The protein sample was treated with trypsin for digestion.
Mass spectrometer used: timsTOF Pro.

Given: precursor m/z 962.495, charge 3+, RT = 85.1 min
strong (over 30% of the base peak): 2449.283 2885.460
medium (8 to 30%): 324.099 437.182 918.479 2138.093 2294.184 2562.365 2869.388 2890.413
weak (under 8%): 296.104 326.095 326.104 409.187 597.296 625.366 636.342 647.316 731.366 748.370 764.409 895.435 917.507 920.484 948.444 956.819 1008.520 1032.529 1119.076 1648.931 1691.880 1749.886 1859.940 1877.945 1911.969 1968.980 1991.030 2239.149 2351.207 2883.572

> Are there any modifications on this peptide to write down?
Yes. The peptide carries the following: carbamidomethylation on C1.

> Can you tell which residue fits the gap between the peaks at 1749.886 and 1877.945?
The gap comes to 128.059. The residue that fits is glutamine (Q), residue mass 128.059.

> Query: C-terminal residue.
Arginine (R)

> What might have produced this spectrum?
#1 C(+57.02)YLPLTFIQTDKPIYNPGQTVNFR (confidence 99%)

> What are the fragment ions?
{"296.10": "a2", "324.10": "b2", "409.19": "a3", "437.18": "b3", "597.30": "PGQTVN internal", "636.34": "y5", "647.32": "b5", "748.37": "b6", "764.41": "y6", "895.44": "b7", "918.48": "y8", "956.82": "p-NH3+++", "1008.52": "b8", "1032.53": "y9", "1749.89": "y15", "1859.94": "y16-H2O", "1877.95": "y16", "1991.03": "y17", "2138.09": "y18", "2239.15": "y19", "2449.28": "y21", "2562.37": "y22", "2885.46": "p"}

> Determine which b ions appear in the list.
b2, b3, b5, b6, b7 and b8.

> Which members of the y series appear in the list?
y5, y6, y8, y9, y15, y16, y17, y18, y19, y21 and y22.